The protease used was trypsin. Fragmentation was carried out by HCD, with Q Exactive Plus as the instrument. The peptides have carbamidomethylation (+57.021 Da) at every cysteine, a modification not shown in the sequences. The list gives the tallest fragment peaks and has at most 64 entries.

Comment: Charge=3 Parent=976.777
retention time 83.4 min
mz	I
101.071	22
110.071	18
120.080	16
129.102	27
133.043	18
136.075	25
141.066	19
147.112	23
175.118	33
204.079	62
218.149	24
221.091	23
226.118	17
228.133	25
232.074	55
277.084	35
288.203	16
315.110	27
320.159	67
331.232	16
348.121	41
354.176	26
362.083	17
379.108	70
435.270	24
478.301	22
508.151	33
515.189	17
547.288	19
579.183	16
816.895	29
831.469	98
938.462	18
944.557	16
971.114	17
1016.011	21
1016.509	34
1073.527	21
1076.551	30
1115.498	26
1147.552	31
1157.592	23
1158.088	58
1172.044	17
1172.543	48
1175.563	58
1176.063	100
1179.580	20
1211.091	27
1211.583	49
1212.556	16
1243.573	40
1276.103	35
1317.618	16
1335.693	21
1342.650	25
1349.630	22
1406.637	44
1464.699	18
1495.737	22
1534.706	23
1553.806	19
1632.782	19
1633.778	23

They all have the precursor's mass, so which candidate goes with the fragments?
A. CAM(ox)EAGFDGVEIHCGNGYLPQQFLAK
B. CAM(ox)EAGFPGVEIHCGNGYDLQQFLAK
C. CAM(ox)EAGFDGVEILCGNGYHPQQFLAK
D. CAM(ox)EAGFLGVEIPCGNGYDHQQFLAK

A

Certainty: 99%
Peak assignments:
101.071  Q immonium
110.071  H immonium
120.080  F immonium
129.102  y1-H2O
133.043  a1
136.075  Y immonium
147.112  y1
204.079  a2
218.149  y2
232.074  b2
315.110  b3-CH4SO
331.232  y3
348.121  int. AM(ox)E
354.176  int. PQQ
379.108  b3
478.301  y4
508.151  b4
515.189  b5-CH4SO
579.183  b5
816.895  y14^2+
831.469  y7
944.557  y8
971.114  parent-NH3^3+
1016.011  y18^2+
1016.509  y18^2+ 13C
1073.527  y19^2+
1175.563  y21^2+
1176.063  y21^2+ 13C
1211.091  y22^2+
1211.583  y22^2+ 13C
1335.693  y12
1495.737  y13
1632.782  y14
1633.778  y14 13C